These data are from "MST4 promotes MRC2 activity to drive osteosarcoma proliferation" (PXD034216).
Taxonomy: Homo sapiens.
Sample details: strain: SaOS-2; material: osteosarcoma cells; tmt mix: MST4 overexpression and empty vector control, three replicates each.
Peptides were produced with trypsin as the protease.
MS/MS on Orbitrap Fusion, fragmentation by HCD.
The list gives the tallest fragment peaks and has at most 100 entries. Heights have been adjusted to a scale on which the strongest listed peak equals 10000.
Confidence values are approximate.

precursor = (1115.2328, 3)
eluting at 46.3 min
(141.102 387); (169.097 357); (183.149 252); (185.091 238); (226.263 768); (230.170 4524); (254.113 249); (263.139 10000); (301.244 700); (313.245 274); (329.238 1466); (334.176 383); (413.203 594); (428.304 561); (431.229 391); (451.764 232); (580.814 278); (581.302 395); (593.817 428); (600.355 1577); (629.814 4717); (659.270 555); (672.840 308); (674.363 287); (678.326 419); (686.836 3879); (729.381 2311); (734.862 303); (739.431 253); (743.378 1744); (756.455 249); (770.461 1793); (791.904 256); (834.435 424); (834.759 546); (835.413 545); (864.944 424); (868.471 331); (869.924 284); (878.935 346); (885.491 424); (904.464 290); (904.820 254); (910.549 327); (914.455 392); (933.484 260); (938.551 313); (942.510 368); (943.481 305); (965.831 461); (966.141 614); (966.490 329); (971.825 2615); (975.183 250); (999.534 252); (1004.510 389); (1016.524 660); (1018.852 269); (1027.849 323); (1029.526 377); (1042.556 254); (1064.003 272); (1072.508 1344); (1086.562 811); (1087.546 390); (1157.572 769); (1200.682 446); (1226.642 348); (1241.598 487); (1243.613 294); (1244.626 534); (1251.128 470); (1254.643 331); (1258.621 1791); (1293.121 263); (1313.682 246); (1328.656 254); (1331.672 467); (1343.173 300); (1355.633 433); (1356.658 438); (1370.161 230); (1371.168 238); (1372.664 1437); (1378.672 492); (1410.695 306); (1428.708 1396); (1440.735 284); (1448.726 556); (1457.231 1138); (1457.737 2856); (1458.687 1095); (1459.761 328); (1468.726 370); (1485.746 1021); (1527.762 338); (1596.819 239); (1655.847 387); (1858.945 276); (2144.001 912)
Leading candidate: [TMT6plex]-VVGDRENGSDNLPSSAGSGDK[TMT6plex]PLSDPAPF
Confidence in the match: 99%
PTMs: a TMT 6/10/11-plex tag on the N-terminus and a TMT 6/10/11-plex tag on K21
Elemental formula: C137[13C]8H229N37[15N]2O51
Precursor error: +1.0 ppm
Share of listed intensity explained: 65%
Backbone bonds with an ion: 19 of 28
Protein: Tumor protein D54 (TPD52L2, O43399)
Residues the ladder does not order: G3-D4, G8-D10, S18-D20, P22-D25, P28-F29
Fragment assignments: 141.102 = internal PA-28; 169.097 = internal PA; 185.091 = internal PS; 230.170 = whole tag; 263.139 = y2; 301.244 = a1; 329.238 = b1; 334.176 = y3; 413.203 = internal PLSD; 428.304 = b2; 431.229 = y4; 600.355 = b4; 629.814 = b10^2; 678.326 = b11-17^2; 686.836 = b11^2; 734.862 = b12-17^2; 739.431 = b5-17; 743.378 = b12^2; 756.455 = b5; 791.904 = b13^2; 835.413 = b14^2; 868.471 = b6-17; 869.924 = b15-18^2; 878.935 = b15^2; 885.491 = b6; 914.455 = b16^2; 999.534 = b7; 1072.508 = b20^2; 1200.682 = y9; 1241.598 = b10-17; 1251.128 = b21^2; 1258.621 = b10; 1355.633 = b11-17; 1372.664 = b11; 1448.726 = b25-17^2; 1457.231 = b25^2; 1457.737 = b25^2 iso1; 1458.687 = y27^2; 1459.761 = y12; 1468.726 = b12-17; 1485.746 = b12; 1858.945 = y17; 2144.001 = b20